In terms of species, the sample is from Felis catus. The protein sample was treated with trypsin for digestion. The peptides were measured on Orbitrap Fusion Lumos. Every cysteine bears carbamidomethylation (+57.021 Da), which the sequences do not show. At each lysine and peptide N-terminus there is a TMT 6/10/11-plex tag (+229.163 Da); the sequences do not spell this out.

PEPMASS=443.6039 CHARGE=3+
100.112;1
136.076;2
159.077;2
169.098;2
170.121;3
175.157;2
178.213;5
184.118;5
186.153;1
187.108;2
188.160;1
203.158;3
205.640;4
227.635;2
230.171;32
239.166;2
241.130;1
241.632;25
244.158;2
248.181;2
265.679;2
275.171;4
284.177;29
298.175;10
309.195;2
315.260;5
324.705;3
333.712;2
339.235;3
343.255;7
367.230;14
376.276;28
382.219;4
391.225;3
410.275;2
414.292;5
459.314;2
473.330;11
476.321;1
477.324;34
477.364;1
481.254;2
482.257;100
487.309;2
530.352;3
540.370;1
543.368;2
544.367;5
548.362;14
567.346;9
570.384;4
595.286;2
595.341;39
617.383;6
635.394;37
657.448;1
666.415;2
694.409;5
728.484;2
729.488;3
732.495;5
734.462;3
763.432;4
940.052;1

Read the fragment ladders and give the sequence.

The precursor appears at m/z 443.6039 with charge 3+; its neutral mass is 1327.790 Da.

The y-ion series, read from the C-terminus, with a start of 19.018 (water plus a proton):
y1 376.276: +357.258 = K(+229.16)
y2 477.324: +101.048 = T
y3 548.362: +71.038 = A
y4 635.394: +87.032 = S
y5 734.462: +99.068 = V
From the last y ion to the intact peptide (MH+): 594.34 = an unresolved gap

b series, read from the N-terminus, beginning at a proton (1.007):
b1 367.230: +366.223 = H with the terminal +229.16
b2 482.257: +115.027 = D
b3 595.341: +113.084 = L/I
b4 694.409: +99.068 = V

With a calculated mass of 1327.787 Da, HDLVSATK is the matched peptide. The steps do not tell L from I, so the letters chosen there are not shown by the ladders.

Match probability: 0.99
What each peak is:
int SA: 159.077
int VS-H2O: 169.098
b1^2+: 184.118
int VS: 187.108
cleaved tag: 230.171
y2^2+: 239.166
b2^2+: 241.632
y3-H2O^2+: 265.679
b3^2+: 298.175
y4-H2O^2+: 309.195
a1: 339.235
b1: 367.230
y1: 376.276
b5-H2O^2+: 382.219
b5^2+: 391.225
y2-H2O: 459.314
y2: 477.324
b2: 482.257
y3-H2O: 530.352
y3: 548.362
a3: 567.346
b3: 595.341
y4-H2O: 617.383
y4: 635.394
a4: 666.415
b4: 694.409
y5: 734.462
b5-H2O: 763.432